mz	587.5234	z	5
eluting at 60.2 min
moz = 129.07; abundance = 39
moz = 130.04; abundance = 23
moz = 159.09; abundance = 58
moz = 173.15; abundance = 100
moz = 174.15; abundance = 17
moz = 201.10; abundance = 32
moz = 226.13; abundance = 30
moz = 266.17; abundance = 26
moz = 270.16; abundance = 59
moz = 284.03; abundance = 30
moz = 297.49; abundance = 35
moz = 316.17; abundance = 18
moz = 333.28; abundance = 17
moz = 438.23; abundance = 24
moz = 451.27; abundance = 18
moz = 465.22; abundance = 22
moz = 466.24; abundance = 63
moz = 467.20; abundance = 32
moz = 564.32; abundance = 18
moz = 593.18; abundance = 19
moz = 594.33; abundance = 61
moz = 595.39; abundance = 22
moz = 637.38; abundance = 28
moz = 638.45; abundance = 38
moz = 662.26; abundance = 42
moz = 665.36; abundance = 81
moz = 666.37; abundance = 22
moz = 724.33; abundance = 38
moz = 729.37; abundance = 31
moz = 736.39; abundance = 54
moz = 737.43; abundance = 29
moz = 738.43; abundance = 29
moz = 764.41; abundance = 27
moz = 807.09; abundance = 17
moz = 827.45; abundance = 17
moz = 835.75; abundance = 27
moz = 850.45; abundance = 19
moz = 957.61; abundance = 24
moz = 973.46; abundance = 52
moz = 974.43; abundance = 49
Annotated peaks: 129.07 -> a1 or y1-H2O | 159.09 -> immonium W | 266.17 -> y2-H2O | 270.16 -> b2 | 284.03 -> y2 | 333.28 -> b6²⁺ | 438.23 -> a4 | 466.24 -> b4 | 594.33 -> b5 | 595.39 -> b5 isotope | 637.38 -> a6 | 638.45 -> y17³⁺ | 662.26 -> y18³⁺ | 665.36 -> b6 | 666.37 -> b6 isotope | 724.33 -> y19³⁺ | 736.39 -> y6 | 737.43 -> y6 isotope | 738.43 -> y13²⁺ | 764.41 -> b7 | 807.09 -> y14²⁺ | 835.75 -> y15²⁺
Leading candidate: RIPVQAVWAGWGHASENPKLPELLHK
Conf.: 90%
Chemical formula: C136H209N39O34 | Error: -0.6 ppm | Explained intensity: 60% | Bond coverage: 12 of 25 | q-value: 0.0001

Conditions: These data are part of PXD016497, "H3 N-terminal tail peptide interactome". The sample analysed here came from Xenopus laevis. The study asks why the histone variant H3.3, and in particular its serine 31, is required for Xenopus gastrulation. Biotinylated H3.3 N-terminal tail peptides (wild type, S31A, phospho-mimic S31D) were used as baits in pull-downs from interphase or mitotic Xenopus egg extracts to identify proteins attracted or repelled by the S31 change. Conditions of this sample: material: egg extract; extract: biotinylated H3.3 N-terminal tail peptide pull-down, streptavidin beads. Protease used: trypsin. The peptide ions were fragmented by HCD; the mass spectrometer was Orbitrap Fusion. MS2 resolution: low (0.5 m/z tolerance).